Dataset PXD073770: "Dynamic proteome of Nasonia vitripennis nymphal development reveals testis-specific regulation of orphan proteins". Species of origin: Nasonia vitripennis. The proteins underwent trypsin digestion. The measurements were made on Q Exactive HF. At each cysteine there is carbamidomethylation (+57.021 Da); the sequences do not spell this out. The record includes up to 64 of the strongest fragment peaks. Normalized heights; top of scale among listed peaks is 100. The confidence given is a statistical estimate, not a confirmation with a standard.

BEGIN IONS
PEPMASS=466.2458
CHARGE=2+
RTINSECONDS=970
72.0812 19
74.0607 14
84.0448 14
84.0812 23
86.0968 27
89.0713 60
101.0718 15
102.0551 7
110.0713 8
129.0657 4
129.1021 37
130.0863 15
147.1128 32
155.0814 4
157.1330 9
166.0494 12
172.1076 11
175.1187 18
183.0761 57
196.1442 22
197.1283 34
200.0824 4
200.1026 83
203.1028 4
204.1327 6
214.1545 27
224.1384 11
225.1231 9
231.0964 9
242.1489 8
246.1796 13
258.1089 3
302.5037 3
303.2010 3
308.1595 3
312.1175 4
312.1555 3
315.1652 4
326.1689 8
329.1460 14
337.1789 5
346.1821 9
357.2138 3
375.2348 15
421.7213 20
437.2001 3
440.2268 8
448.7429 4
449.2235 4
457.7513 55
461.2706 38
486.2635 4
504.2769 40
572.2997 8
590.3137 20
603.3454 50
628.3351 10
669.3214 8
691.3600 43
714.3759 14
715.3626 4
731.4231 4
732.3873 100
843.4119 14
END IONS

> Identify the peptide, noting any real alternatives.
  AQEVETVR, very high

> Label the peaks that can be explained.
Imm-V = 72.0812 | Imm-T = 74.0607 | Imm-E-H2O = 84.0448 | Imm-Q = 101.0718 | Imm-E = 102.0551 | a2+ = 172.1076 | y1+ = 175.1187 | b2-NH3+ = 183.0761 | b2+ = 200.1026 | int(ET-CO) = 203.1028 | int(ET) = 231.0964 | int(QE) = 258.1089 | b3-NH3+ = 312.1175 | b3+ = 329.1460 | y3+ = 375.2348 | y7-H2O++ = 421.7213 | y4-H2O+ = 486.2635 | y4+ = 504.2769 | y5+ = 603.3454 | y6-H2O+ = 714.3759 | y6-NH3+ = 715.3626 | y6+ = 732.3873 | y7-NH3+ = 843.4119

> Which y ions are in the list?
y1, y3, y4, y5 and y6.

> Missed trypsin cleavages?
Missed cleavages: none.

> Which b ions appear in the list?
b2 and b3.